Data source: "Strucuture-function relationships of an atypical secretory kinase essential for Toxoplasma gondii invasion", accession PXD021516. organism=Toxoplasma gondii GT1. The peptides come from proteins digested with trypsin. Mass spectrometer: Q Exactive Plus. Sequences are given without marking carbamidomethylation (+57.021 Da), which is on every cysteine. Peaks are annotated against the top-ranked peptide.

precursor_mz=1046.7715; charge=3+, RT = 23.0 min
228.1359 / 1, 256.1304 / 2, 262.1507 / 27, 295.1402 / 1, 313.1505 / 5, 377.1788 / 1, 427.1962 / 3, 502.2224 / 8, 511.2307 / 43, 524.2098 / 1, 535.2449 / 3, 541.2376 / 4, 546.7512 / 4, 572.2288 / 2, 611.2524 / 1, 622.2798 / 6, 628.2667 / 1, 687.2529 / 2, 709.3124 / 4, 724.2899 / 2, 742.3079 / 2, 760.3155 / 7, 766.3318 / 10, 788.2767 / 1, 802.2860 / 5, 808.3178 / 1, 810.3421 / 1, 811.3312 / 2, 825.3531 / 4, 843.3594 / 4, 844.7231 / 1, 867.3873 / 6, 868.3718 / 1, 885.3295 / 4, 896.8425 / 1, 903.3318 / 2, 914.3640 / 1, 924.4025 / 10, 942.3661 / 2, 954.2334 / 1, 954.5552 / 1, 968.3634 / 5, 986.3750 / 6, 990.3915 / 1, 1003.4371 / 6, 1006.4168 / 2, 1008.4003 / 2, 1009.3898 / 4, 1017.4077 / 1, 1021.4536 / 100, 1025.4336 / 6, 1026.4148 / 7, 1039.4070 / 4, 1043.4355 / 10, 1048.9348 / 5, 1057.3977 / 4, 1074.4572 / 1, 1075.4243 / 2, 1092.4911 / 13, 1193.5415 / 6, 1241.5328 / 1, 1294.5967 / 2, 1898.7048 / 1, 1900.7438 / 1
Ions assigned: 256.1304 (int(GTP)); 262.1507 (y2); 295.1402 (int(PNT-H2O)); 313.1505 (int(PNT)); 377.1788 (y3); 427.1962 (int(PNTN)); 502.2224 (y11-H2O++); 511.2307 (y11++); 535.2449 (y5); 541.2376 (int(PNTNN)); 546.7512 (y12++); 622.2798 (y6); 628.2667 (int(PNTNNS)); 709.3124 (y7); 724.2899 (b7-NH3); 766.3318 (y8); 810.3421 (b8-H2O); 811.3312 (b8-NH3); 867.3873 (y9); 924.4025 (y10); 1003.4371 (y11-H2O); 1021.4536 (y11); 1025.4336 (b11-H2O); 1026.4148 (b11-NH3); 1043.4355 (b11); 1092.4911 (y12); 1193.5415 (y13); 1241.5328 (b13); 1294.5967 (y14)
Likeliest peptide: EAPNTNNSGGTPTGGGSDDDTTAPGTGSSGTDSR
Match probability: 90%
Modified residues: none; Formula: C119H188N40O60; Backbone bonds with an ion: 14 of 33; From protein: SAG-related sequence SRS29A (TGGT1_233450, S7V3P1); Protein positions: 334-367; Organism: Toxoplasma gondii; Neutral mass: 3137.293 Da; Stretches of unproven order: E1-T11, P12-T13, G14-D20, G30-T31, S33-R34